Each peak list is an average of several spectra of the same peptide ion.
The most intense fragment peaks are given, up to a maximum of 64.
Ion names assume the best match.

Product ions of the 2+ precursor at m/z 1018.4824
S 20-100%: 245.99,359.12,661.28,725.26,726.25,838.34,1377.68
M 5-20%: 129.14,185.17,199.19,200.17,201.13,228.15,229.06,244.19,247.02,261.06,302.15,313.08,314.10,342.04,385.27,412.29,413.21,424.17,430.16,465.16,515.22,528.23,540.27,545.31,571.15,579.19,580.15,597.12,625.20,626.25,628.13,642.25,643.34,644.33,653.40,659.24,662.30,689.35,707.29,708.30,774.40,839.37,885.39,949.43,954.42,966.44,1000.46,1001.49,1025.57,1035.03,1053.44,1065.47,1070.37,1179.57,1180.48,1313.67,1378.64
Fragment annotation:
m/z 261.06: y2 +NK
m/z 424.17: y3 +Y
m/z 571.15: y4 +M[Oxidation]
m/z 628.13: y5 +G
m/z 725.26: y6 +P
m/z 838.34: y7 +L
m/z 966.44: y8 +Q
m/z 1065.47: y9 +V
m/z 1179.57: y10 +N
m/z 1377.68: y12 +PT
m/z 689.35: y12^2
m/z 245.99: b2 +MN
m/z 359.12: b3 +I
m/z 430.16: b4 +A
m/z 545.31: b5 +D
m/z 659.24: b6 +N
m/z 1070.37: b10
m/z 129.14: y1-H2O
m/z 707.29: y6-H2O
m/z 708.30: y6-NH3
m/z 949.43: y8-NH3
m/z 228.15: b2-H2O
m/z 342.04: b3-NH3
m/z 412.29: b4-H2O
m/z 528.23: b5-NH3
m/z 642.25: b6-NH3
m/z 954.42: b9-NH3
m/z 1053.44: b10-NH3
m/z 726.25: y6 iso1
m/z 1378.64: y12 iso1
Putative peptide: MNIADNPTNVQLPGM[Oxidation]YNK (confident, 99%)
Mods: oxidation on M15
Calculated mass: 2034.9503 Da
Intensity explained: 59%
Taxon: Zea mays
Order taken from the database: M1-N2, P7-T8, N17-K18

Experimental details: Sampled organism(s): Zea mays. Fragmentation mode: HCD. Low-resolution MS/MS; allow 0.5 m/z on fragment masses.